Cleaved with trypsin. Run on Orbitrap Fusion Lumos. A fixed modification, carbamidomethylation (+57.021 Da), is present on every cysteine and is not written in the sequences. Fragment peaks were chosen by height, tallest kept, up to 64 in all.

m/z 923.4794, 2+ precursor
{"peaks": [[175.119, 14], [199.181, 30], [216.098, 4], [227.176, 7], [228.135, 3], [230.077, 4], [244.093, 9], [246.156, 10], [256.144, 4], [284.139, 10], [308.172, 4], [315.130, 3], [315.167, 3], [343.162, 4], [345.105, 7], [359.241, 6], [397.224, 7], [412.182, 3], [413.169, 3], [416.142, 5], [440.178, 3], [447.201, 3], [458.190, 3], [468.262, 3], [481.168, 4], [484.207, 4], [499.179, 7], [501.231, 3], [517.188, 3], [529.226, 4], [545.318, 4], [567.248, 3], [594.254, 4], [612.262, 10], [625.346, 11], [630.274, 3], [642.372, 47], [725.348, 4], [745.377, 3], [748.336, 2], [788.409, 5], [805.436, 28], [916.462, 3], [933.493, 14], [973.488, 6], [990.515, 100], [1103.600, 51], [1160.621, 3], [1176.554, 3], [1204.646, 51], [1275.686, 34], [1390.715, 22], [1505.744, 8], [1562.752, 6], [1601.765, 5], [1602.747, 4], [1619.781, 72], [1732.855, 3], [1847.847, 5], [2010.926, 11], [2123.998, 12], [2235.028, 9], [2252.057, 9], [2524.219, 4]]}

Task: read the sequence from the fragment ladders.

The neutral mass of the precursor (m/z 923.4794, 2+) is 1844.944 Da.

y ladder (C-terminus first), start = water + proton (19.018):
y1 175.119: +156.101 = R
y2 246.156: +71.037 = A
y3 359.241: +113.085 = L/I
y4 545.318: +186.077 = W
y5 642.372: +97.054 = P
y6 805.436: +163.064 = Y
y7 933.493: +128.057 = Q
y8 990.515: +57.022 = G
y9 1103.600: +113.085 = L/I
y10 1204.646: +101.046 = T
y11 1275.686: +71.040 = A
y12 1390.715: +115.029 = D
y13 1505.744: +115.029 = D
y14 1562.752: +57.008 = G
y15 1619.781: +57.029 = G
y16 1732.855: +113.074 = L/I
Intact peptide (MH+) less the final y ion: 113.10 = L/I

With a calculated mass of 1844.942 Da, IIGGDDATLGQYPWIAR is the matched peptide. Caveat: nothing in these steps tells L from I.

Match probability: 0.99
Labelled peaks:
- 175.119: y1
- 199.181: a2
- 227.176: b2
- 228.135: int IGG
- 230.077: int GGD
- 246.156: y2
- 256.144: int PW-CO
- 284.139: int PW
- 343.162: int IGGD
- 345.105: int GGDD
- 359.241: y3
- 397.224: int PWI
- 447.201: int YPW
- 468.262: int PWIA
- 545.318: y4
- 625.346: y5-NH3
- 642.372: y5
- 725.348: b8-H2O
- 788.409: y6-NH3
- 805.436: y6
- 916.462: y7-NH3
- 933.493: y7
- 973.488: y8-NH3
- 990.515: y8
- 1103.600: y9
- 1204.646: y10
- 1275.686: y11
- 1390.715: y12
- 1505.744: y13
- 1562.752: y14
- 1601.765: y15-H2O
- 1602.747: y15-NH3
- 1619.781: y15
- 1732.855: y16